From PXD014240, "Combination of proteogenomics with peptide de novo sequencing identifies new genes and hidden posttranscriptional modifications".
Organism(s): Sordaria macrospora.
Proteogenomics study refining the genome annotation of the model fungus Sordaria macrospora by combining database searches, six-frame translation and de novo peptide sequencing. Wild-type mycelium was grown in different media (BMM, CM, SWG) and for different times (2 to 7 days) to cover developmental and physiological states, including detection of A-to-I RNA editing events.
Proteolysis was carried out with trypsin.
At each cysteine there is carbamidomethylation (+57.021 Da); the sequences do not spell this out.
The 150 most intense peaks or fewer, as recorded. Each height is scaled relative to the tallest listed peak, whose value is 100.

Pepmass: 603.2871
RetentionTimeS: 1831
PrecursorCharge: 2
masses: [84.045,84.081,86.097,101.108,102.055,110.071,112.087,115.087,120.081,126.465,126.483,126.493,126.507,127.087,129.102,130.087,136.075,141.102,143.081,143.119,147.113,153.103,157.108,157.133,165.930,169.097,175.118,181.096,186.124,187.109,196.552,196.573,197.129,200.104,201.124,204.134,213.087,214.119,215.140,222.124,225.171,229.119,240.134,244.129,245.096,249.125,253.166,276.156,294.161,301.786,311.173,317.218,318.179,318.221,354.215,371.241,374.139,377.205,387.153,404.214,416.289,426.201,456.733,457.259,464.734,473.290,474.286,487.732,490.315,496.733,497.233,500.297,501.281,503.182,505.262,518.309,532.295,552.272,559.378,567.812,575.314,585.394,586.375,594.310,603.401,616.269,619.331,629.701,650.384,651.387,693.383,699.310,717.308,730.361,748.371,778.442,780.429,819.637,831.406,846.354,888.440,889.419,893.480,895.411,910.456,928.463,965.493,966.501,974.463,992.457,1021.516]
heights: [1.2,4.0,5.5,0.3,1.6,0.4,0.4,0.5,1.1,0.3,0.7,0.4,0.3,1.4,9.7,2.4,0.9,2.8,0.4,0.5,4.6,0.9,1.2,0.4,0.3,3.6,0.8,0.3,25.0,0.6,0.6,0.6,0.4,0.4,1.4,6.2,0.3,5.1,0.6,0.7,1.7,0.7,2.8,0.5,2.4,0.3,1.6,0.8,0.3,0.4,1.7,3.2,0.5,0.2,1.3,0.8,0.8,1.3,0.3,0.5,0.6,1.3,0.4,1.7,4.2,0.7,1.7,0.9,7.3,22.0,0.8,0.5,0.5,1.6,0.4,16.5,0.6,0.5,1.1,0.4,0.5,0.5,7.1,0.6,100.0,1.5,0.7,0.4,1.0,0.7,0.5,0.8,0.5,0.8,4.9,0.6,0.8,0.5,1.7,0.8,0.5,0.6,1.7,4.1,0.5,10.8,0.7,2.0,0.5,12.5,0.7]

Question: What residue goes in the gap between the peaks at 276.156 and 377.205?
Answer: That is a gap of 101.049, so it matches threonine (T) (residue mass 101.048).

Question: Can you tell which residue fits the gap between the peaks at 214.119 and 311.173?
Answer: The separation is 97.054, consistent with proline (P) at residue mass 97.053.

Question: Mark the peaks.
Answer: {"147.113": "y1 +K", "276.156": "y2 +E", "377.205": "y3 +T", "619.331": "y5 +EL", "748.371": "y6 +E", "895.411": "y7 +M[+15.9949]", "992.457": "y8 +P", "496.733": "y8^2", "214.119": "b2 +NV", "311.173": "b3 +P", "129.102": "y1-H2O", "130.087": "y1-NH3", "730.361": "y6-H2O", "928.463": "y8-CH4SO", "974.463": "y8-H2O", "464.734": "y8-CH4SO^2", "487.732": "y8-H2O^2", "186.124": "a2", "197.129": "internal VP", "215.140": "internal LT", "245.096": "internal PM[+15.9949]", "374.139": "internal PM[+15.9949]E", "503.182": "internal PM[+15.9949]EE", "616.269": "internal PM[+15.9949]EEL", "84.045": "imm E-H2O", "84.081": "imm K-NH3", "86.097": "imm L/I", "101.108": "imm K", "102.055": "imm E", "497.233": "y8^2 M+1"}

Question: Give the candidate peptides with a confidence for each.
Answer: NVPM[+15.9949]EELTEK (near certain, 99%)

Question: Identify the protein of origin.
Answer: Carboxylesterase type B domain-containing protein (SMACR_05619, A0A8S8ZQJ7), residues 316 to 325.